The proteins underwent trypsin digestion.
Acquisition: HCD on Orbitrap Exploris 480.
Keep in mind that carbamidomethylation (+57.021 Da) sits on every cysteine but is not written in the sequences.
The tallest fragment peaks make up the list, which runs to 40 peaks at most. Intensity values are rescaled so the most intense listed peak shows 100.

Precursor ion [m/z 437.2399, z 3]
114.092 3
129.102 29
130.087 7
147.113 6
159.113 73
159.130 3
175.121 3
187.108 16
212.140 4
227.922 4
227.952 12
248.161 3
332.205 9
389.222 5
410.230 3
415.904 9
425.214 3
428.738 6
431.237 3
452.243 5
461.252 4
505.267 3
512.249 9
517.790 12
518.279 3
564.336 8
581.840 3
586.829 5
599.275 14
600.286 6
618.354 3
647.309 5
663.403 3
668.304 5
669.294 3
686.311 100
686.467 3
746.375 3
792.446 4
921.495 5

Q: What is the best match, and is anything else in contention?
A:
#1 M[+15.9949]KIEEVKSTTK	0.99

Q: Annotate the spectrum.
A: 129.102: y1-H2O+; 517.790: y9++; 332.205: y6++; 415.904: precursor-CH4SO+++; 564.336: y5+; 130.087: y1-NH3+; 147.113: y1+; 428.738: b7-H2O++; 389.222: b3+; 647.309: b5+; 921.495: y8+; 452.243: y8-H2O++; 461.252: y8++; 212.140: b2-CH4SO+; 792.446: y7+; 663.403: y6+; 581.840: y10++; 431.237: precursor-H2O+++; 248.161: y2+; 746.375: b6+
Probable second peptide in the scan: SVSSSSYR, 2+, precursor 436.71. Ions: 175.121: y1+; 187.108: b2+; 425.214: y3+; 512.249: y4+; 599.275: y5+; 686.311: y6+